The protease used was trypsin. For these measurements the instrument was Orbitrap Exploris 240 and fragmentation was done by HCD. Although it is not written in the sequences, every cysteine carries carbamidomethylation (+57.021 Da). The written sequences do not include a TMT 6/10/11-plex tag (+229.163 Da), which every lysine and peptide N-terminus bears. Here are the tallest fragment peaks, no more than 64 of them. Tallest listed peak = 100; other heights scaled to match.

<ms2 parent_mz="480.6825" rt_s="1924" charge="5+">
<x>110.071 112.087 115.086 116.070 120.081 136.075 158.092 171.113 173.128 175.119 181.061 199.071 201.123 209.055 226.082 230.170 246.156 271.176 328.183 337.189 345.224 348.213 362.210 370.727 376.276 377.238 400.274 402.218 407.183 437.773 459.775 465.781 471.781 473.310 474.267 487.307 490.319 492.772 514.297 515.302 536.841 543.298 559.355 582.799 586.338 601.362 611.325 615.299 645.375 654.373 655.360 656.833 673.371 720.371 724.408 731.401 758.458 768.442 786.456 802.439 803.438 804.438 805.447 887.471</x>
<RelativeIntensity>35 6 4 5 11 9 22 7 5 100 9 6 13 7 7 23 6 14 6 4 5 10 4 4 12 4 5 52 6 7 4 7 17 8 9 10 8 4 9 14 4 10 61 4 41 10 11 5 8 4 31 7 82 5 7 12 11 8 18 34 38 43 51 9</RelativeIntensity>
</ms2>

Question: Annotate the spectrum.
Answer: y1 +R 175.12; y6++ 492.77; y7++ +T 543.30; b4++ 437.77; b5++ +V 487.31; b6++ +V 536.84; b7++ +E 601.36; y1-NH3 158.09; y9-H2O++ 655.36; VVE internal 328.18; imm. H 110.07; imm. R-NH3 112.09; whole tag 230.17

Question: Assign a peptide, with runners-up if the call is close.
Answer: TKEGVVEITGKHEER
Confidence: secure
Lower-ranked matches: n/a